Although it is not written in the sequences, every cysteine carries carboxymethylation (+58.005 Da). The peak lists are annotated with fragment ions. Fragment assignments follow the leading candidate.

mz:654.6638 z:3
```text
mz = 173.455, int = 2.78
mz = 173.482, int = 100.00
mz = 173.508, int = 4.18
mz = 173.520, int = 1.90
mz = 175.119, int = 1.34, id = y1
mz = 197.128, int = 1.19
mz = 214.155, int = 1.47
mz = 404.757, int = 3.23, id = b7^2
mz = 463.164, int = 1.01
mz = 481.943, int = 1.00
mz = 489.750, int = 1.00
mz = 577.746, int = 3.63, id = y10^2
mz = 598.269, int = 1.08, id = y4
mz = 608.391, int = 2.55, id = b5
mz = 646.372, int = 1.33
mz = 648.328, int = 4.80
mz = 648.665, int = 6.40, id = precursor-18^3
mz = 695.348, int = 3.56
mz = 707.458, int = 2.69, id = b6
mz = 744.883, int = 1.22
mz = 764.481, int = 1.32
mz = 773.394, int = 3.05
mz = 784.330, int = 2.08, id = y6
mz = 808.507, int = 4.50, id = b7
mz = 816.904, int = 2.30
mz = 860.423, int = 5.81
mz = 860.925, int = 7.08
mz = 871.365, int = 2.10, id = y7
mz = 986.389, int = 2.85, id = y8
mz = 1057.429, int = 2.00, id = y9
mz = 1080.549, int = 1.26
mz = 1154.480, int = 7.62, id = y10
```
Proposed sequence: LRLPQVTPADSGEYVCR (prob. 0.99)
Elemental formula: C84H136N24O28S
Monoisotopic mass: 1960.9677 Da
Mass error: +1.0 ppm
Cleavages seen: 9 of 16
Neutral mass: 1960.970 Da
Order not fixed by the main ion series: L1-Q5, G12-E13, Y14-C16

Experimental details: Taxon: Sus scrofa. Sample conditions: material: small intestinal submucosa; treatment: decellularized (commercial). Enzymatic digestion was performed using trypsin. Instrument for these spectra: Orbitrap Fusion.